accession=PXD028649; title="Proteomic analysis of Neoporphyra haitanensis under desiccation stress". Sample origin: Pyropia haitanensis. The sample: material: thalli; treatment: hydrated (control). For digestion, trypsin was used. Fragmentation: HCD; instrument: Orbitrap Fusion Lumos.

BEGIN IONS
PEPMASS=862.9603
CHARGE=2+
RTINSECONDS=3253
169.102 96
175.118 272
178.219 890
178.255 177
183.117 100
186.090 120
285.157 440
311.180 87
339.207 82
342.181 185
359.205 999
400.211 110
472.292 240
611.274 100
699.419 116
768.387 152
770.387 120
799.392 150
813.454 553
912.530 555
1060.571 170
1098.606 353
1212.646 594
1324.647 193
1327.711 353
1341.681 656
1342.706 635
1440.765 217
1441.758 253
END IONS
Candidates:
  VGQVENWVNNLLPSR | 0.99
Chemical formula: C76H121N23O23
Monoisotopic mass: 1723.9006 Da
Explained intensity: 64%
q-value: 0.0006
From protein: 40S ribosomal protein S15a (H2ELY4)
Location: 83-97
Stretches of unproven order: V1-Q3, N10-L11, P13-S14
Peak assignments: 175.118 is y1 | 186.090 is internal GQ | 285.157 is b3 | 342.181 is y3-NH3 | 359.205 is y3 | 472.292 is y4 | 699.419 is y6 | 813.454 is y7 | 912.530 is y8 | 1098.606 is y9 | 1212.646 is y10 | 1324.647 is y11-NH3 | 1341.681 is y11 | 1440.765 is y12 | 1441.758 is y12 M+1